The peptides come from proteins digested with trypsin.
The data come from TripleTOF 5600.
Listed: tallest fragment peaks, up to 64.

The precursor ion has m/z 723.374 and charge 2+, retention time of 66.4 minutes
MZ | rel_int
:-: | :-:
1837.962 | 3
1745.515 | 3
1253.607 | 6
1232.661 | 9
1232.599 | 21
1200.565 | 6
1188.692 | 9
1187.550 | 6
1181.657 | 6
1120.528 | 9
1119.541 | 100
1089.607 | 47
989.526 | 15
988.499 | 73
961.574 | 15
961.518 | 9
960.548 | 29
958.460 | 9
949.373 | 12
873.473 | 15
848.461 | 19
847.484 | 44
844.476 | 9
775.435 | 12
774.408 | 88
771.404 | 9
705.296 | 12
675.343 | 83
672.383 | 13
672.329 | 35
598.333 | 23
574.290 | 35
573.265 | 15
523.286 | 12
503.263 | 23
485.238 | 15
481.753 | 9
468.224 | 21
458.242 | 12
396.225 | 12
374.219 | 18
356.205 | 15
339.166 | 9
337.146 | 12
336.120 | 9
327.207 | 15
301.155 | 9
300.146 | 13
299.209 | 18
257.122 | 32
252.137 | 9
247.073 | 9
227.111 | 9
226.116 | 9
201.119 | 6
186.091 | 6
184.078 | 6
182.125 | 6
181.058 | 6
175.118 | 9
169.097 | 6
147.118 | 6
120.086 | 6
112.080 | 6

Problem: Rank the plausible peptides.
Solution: GGVIMDVVTAEQAR (confidence 99%)

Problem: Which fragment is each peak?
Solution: 175.118: y1+ | 247.073: int(MD) | 299.209: a4+ | 327.207: b4+ | 356.205: y3-H2O+ | 374.219: y3+ | 458.242: b5+ | 485.238: y4-H2O+ | 503.263: y4+ | 573.265: b6+ | 574.290: y5+ | 672.329: b7+ | 675.343: y6+ | 771.404: b8+ | 774.408: y7+ | 873.473: y8+ | 988.499: y9+ | 1119.541: y10+ | 1253.607: b13-H2O+